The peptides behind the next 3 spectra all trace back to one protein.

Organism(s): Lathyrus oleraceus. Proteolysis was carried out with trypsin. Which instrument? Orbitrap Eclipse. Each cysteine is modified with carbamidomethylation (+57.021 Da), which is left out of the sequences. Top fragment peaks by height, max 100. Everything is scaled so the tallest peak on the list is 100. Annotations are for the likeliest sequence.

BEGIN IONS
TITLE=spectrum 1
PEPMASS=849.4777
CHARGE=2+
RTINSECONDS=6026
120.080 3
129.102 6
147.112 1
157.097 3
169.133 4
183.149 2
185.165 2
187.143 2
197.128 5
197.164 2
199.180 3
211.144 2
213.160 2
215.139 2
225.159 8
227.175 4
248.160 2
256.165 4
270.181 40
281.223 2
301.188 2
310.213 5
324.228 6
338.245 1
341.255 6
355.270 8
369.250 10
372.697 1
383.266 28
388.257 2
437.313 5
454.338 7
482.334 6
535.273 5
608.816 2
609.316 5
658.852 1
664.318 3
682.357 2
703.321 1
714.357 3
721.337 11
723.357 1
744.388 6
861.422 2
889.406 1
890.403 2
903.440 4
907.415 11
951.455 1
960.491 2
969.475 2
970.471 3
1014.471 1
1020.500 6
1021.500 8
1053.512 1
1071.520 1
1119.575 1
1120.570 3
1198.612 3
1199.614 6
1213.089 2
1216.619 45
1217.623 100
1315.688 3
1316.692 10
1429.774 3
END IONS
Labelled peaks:
147.112,y1
248.160,y2
535.273,y5
664.318,y6
721.337,y7
907.415,y8
1020.500,y9
1119.575,y10
1216.619,y11
608.816,y11(2+)
1315.688,y12
157.097,b2
270.181,b3
383.266,b4
482.334,b5
703.321,y7-H2O
889.406,y8-H2O
1198.612,y11-H2O
129.102,a2
355.270,a4
454.338,a5
169.133,int. VP-CO
185.165,int. VL-CO
197.128,int. VP
199.180,int. LL-CO
213.160,int. VL
227.175,int. LL
310.213,int. LVP
682.357,int. PVIWGE
1021.500,y9 iso1
Interpretation: GVLLVPVIWGEGTETK - secure, 99%

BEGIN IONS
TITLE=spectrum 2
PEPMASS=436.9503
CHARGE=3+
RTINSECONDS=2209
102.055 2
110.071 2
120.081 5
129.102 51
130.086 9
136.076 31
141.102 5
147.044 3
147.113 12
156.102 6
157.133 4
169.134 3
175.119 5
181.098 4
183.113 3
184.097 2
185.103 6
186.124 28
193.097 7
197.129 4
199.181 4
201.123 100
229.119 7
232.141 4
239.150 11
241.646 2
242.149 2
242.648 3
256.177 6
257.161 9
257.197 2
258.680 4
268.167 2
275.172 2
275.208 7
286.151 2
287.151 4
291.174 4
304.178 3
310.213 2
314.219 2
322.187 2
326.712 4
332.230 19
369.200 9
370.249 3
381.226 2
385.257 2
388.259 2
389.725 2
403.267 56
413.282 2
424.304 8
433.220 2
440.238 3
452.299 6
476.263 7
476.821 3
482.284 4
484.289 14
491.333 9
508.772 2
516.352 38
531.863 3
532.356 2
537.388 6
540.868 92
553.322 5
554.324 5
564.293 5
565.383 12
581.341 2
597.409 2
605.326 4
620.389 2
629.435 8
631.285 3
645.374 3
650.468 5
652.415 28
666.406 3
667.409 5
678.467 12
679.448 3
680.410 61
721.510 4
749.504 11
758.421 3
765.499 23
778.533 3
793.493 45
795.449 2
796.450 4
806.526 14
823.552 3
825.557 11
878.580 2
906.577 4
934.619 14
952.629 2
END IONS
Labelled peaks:
147.113,y1
275.208,y2
332.230,y3
403.267,y4
516.352,y5
258.680,y5(2+)
629.435,y6
825.557,y8
413.282,y8(2+)
491.333,y9(2+)
540.868,y10(2+)
597.409,y11(2+)
229.119,b2
484.289,b4
242.648,b4(2+)
581.341,b5
291.174,b5(2+)
680.410,b6
793.493,b7
906.577,b8
129.102,y1-H2O
130.086,y1-NH3
257.197,y2-H2O
314.219,y3-H2O
385.257,y4-H2O
532.356,y10-NH3(2+)
201.123,a2
652.415,a6
765.499,a7
878.580,a8
169.134,int. PV-CO
186.124,int. GK
197.129,int. PV
242.149,int. IAG
256.177,int. VR
257.161,int. AGK
310.213,int. PVI
452.299,int. VRPV
Interpretation: DIVRPVIIAGKK - secure, 99%

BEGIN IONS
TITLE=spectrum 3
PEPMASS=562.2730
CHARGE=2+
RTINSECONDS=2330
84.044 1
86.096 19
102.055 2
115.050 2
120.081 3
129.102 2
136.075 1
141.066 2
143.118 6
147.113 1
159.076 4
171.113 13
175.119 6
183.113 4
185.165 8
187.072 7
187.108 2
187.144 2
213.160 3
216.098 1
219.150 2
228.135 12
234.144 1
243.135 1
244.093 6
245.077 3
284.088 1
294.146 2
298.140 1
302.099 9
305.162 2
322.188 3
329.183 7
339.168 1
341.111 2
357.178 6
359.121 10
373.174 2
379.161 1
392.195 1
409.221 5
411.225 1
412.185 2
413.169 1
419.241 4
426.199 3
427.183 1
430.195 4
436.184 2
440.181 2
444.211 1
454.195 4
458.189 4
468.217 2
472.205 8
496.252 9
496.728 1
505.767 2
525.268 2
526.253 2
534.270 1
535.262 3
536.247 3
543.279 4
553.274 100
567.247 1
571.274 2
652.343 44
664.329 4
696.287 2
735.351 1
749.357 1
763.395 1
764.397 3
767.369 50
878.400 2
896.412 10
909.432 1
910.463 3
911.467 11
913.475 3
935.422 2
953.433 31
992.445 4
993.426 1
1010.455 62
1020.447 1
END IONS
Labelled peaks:
175.119,y1
322.188,y2
409.221,y3
496.252,y4
553.274,y5
652.343,y6
767.369,y7
896.412,y8
953.433,y9
1010.455,y10
171.113,b2
228.135,b3
357.178,b4
472.205,b5
571.274,b6
305.162,y2-NH3
392.195,y3-NH3
535.262,y5-H2O
536.247,y5-NH3
749.357,y7-H2O
878.400,y8-H2O
935.422,y9-H2O
468.217,y9-H2O(2+)
992.445,y10-H2O
993.426,y10-NH3
496.728,y10-H2O(2+)
339.168,b4-H2O
454.195,b5-H2O
143.118,a2
329.183,a4
444.211,a5
543.279,a6
115.050,int. GG
159.076,int. GE-CO
187.072,int. GE
244.093,int. GGE
245.077,int. ED
284.088,int. GED-H2O
302.099,int. GED
359.121,int. GGED
379.161,int. GSSF
84.044,imm. E-H2O
86.096,imm. L/I
102.055,imm. E
120.081,imm. F
Interpretation: LGGEDVGSSFR - secure, 99%

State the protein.
Protein LOW PSII ACCUMULATION 1 (KIW84_030999, A0A9D5B016, Pisum sativum).

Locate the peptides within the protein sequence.
LGGEDVGSSFR (167-177), DIVRPVIIAGKK (290-301), GVLLVPVIWGEGTETK (322-337).

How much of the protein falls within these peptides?
Residue count: 39 covered of 447 total (9%).